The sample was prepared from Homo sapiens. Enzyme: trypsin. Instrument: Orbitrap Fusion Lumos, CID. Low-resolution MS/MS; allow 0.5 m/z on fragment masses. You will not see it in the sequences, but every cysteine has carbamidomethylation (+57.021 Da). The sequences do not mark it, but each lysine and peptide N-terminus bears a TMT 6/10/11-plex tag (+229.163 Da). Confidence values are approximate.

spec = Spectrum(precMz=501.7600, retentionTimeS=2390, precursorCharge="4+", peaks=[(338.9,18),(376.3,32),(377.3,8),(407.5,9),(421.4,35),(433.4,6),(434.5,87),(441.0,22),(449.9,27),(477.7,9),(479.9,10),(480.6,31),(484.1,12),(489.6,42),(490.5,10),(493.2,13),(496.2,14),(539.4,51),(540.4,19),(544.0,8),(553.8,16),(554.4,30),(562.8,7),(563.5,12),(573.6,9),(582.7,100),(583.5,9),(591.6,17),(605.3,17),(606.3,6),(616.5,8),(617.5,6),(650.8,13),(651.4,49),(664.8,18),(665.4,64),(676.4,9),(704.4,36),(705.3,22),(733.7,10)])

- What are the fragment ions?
  376.3 -> y1+; 539.4 -> y2+; 676.4 -> y3+; 338.9 -> y3++; 582.7 -> y8++; 650.8 -> y9++; 434.5 -> y9+++; 605.3 -> b4+; 704.4 -> b5+; 421.4 -> b6++; 449.9 -> b7++; 562.8 -> b9++; 591.6 -> b10++; 664.8 -> b11++; 733.7 -> b12++; 433.4 -> a2+; 441.0 -> y5++ or b7-H2O++; 489.6 -> b12+++ or b8-H2O++; 553.8 -> y7++ or b9-H2O++; 377.3 -> y1+ isotope; 540.4 -> y2+ isotope; 606.3 -> b4+ isotope

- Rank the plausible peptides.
  CASGVHGPEGFHYK (0.99)

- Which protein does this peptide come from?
  Interferon-induced, double-stranded RNA-activated protein kinase (EIF2AK2, P19525), residues 121 to 134.

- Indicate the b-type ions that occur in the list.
  b4, b5, b6, b7, b9, b10, b11 and b12.

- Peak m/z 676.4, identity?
  m/z 676.4: y3+, the last 3 residues (HYK), charge 1+.